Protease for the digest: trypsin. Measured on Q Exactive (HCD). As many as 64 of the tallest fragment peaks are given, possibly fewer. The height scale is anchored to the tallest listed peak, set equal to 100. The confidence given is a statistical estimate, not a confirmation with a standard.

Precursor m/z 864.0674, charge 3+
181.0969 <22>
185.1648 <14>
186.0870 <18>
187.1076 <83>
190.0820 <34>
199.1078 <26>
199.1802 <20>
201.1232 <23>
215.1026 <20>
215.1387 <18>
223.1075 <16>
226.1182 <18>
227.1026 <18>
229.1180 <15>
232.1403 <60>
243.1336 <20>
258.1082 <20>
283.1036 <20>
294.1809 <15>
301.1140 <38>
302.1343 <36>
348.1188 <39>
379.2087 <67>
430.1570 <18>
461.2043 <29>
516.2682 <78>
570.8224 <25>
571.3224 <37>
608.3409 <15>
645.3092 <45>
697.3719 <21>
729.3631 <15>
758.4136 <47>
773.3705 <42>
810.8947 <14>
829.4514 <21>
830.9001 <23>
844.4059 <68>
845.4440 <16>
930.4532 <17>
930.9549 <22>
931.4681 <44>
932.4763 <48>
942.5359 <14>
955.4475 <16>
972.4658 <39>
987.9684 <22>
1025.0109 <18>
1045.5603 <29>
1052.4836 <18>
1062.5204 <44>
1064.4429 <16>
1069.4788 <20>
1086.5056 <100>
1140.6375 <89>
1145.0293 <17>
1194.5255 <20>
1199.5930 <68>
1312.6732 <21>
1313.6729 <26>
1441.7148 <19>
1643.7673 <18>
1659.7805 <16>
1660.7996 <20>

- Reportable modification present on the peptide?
  Yes, the following: dioxidation on W10.

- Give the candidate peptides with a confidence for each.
  SVDGQEDSIW[Dioxidation]ELLNQAQEHFGR
Assignment confidence: 90%
Competing matches: none

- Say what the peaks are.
    186.0870 internal GQ
  187.1076 b2
  201.1232 internal SI
  215.1026 internal VD
  215.1387 internal EL-CO
  232.1403 y2
  243.1336 internal EL
  258.1082 internal QE
  301.1140 internal DGQ
  302.1343 b3
  348.1188 internal W[Dioxidation]E
  379.2087 y3
  430.1570 internal DGQE
  461.2043 internal IW[Dioxidation]E
  516.2682 y4
  645.3092 y5
  773.3705 y6
  844.4059 y7
  930.4532 y15++
  930.9549 y15++ 13C
  972.4658 y8
  987.9684 y16++
  1052.4836 y17++
  1069.4788 y9-NH3
  1086.5056 y9
  1145.0293 y19++
  1199.5930 y10
  1312.6732 y11
  1313.6729 y11 13C
  1441.7148 y12
  1659.7805 y13